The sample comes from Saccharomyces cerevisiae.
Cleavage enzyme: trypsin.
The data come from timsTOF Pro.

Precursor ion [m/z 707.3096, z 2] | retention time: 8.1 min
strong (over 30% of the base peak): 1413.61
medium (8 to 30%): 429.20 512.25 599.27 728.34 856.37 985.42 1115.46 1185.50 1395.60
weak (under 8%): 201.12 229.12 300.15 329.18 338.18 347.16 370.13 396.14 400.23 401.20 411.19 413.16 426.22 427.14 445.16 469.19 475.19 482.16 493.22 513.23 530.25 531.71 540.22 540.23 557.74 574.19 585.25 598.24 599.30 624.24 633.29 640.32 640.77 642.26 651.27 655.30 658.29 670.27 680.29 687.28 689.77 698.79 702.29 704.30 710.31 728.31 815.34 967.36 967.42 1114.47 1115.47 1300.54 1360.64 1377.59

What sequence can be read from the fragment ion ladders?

The precursor appears at m/z 707.3096 with charge 2+; its neutral mass is 1412.605 Da.

y series, read from the C-terminus, beginning at water plus a proton (19.018):
y2 338.18: +319.16 = a gap that may be R + Y (this step gives no order)
y4 512.25: +174.07 = possibly S + S
y5 599.27: +87.02 = S
y7 856.37: +257.10 = a gap that may be A + W, or C(+57.02) + P, or E + Q (this step gives no order)
y8 985.42: +129.05 = E
y9 1114.47: +129.05 = E
y10 1185.50: +71.03 = A
y11 1300.54: +115.04 = D
From: last y ion; to: whole peptide (MH+); difference: 113.07 = L/I

b-ion series, N-terminus onward, starting at 1.007 (a proton):
b2 229.12: +228.11 = a gap that may be D + L/I, or E + V, or M + P (this step gives no order)
b3 300.15: +71.03 = A
b4 429.20: +129.05 = E
b6 687.28: +258.08 = possibly E + E
b7 815.34: +128.06 = Q

b 687.28 plus y 856.37 differs from the neutral mass plus two protons by 129.03 = E

Reading, N- to C-terminus: LDAEEEQS[gap 174.07][gap 319.16] (unresolved stretches are given as masses). L is written for L/I.

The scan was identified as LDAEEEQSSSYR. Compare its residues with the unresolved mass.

174.07 = SS (calculated 174.064)
319.16 = YR (calculated 319.164)
Peptide mass: 1412.606 Da (calculated).

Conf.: 99%
Explained peaks:
338.18  y2
512.25  y4
599.27  y5
856.37  y7
985.42  y8
493.22  y8++
1114.47  y9
557.74  y9++
1185.50  y10
1300.54  y11
229.12  b2
300.15  b3
429.20  b4
687.28  b6
815.34  b7
710.31  y6-NH3
967.42  y8-H2O
642.26  y11-NH3++
411.19  b4-H2O
540.23  b5-H2O
201.12  a2
401.20  a4
698.79  p-NH3++
1413.61  p
445.16  int. DAEE
1115.47  y9 13C